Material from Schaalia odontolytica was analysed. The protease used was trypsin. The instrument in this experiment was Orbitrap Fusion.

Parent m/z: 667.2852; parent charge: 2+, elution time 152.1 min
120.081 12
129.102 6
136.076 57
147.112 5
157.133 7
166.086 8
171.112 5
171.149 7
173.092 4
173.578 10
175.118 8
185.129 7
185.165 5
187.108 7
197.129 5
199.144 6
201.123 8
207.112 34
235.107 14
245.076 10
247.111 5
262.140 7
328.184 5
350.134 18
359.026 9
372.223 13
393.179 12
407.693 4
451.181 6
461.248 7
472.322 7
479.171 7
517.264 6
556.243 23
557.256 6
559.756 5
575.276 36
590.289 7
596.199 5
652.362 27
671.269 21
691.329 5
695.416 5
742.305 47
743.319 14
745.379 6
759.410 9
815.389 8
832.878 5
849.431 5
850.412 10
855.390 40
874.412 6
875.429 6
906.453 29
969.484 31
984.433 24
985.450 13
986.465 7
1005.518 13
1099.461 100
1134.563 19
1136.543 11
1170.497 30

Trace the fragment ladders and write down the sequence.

Precursor: m/z 667.2852; charge: 2+; neutral mass: 1332.556 Da.

y series, C-terminal end first, starting from the mass of water plus a proton (19.018):
y1 147.112: +128.094 = K
y2 262.140: +115.028 = D
y3 393.179: +131.039 = M
y4 556.243: +163.064 = Y
y5 671.269: +115.026 = D
y6 742.305: +71.036 = A
y7 855.390: +113.085 = L/I
y8 984.433: +129.043 = E
y9 1099.461: +115.028 = D
y10 1170.497: +71.036 = A
Mass difference, last y ion to MH+: 163.07 = Y

b ladder as read from the N-terminus, with a proton (1.007) as the base:
b2 235.107: +234.100 = a gap that fits A + Y, or F + S, or H + P (order open)
b3 350.134: +115.027 = D
b4 479.171: +129.037 = E

The spectrum is assigned to YADEIADYMDK, calculated mass 1332.554 Da. The masses do not tell L from I, so that choice is not read from the ladders.

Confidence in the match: 99%
Fragment assignments: y1 +K 147.112, y2 +D 262.140, y3 +M 393.179, y4 +Y 556.243, y5 +D 671.269, y6 +A 742.305, y7 +I 855.390, y8 +E 984.433, y9 +D 1099.461, y10 +A 1170.497, b2 +YA 235.107, b3 +D 350.134, b4 +E 479.171, y1-H2O 129.102, a2 207.112, a4 451.181, internal IA-CO 157.133, internal IA 185.129, internal DE 245.076, immonium Y 136.076